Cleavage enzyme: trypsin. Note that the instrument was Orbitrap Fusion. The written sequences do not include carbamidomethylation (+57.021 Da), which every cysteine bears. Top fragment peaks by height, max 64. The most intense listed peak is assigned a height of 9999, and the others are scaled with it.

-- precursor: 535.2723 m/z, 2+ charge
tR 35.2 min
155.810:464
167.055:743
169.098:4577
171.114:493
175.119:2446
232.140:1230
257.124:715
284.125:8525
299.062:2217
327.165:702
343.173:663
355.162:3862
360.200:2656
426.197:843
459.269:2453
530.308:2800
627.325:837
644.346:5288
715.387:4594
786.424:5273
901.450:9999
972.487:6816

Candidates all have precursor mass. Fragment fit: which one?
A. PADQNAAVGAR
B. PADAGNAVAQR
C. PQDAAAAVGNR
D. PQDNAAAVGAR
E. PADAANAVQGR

E, which is PADAANAVQGR. Matched b and y ions by option: 6 for A, 8 for B, 2 for C, 2 for D and 14 for E.

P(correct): 0.99
Peak identities: {"b(2)": 169.098, "internal AV": 171.114, "y(1)": 175.119, "y(2)": 232.140, "internal AAN": 257.124, "b(3)": 284.125, "a(4)": 327.165, "y(3)-NH3": 343.173, "b(4)": 355.162, "y(3)": 360.200, "b(5)": 426.197, "y(4)": 459.269, "y(5)": 530.308, "y(6)-NH3": 627.325, "y(6)": 644.346, "y(7)": 715.387, "y(8)": 786.424, "y(9)": 901.450, "y(10)": 972.487}